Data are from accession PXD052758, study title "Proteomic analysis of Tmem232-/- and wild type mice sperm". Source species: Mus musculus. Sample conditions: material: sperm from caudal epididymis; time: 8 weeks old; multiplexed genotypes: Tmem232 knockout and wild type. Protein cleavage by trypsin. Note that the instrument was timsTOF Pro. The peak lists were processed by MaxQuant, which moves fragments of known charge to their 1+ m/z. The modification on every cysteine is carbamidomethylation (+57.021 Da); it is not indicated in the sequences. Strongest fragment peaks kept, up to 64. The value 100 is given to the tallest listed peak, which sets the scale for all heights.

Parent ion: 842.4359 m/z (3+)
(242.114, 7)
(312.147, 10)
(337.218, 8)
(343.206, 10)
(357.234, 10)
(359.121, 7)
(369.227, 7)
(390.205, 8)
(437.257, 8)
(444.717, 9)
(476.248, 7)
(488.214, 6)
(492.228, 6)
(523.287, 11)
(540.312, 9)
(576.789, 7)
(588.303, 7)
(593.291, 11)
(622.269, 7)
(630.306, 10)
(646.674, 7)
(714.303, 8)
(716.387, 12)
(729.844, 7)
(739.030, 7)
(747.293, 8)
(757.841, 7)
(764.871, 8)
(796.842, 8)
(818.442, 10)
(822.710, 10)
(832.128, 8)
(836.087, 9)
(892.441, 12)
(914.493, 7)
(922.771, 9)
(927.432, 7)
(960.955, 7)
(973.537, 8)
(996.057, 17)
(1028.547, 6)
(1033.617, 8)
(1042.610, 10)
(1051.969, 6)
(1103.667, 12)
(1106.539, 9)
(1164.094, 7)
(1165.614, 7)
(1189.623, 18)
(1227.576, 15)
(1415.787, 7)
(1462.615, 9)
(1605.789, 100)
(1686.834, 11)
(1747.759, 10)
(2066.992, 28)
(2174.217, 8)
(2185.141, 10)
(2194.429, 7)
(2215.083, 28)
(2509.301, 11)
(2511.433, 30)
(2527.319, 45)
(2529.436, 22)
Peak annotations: y8 = 892.441, y11 +PSI = 1189.623, y18 = 2066.992, y20²⁺ +IF = 1164.094, b6 = 716.387, y17-NH3²⁺ = 960.955, b15-H2O = 1686.834
Best match: VVIFEQTQYDLPSIASHSSYLK
Confidence: 60%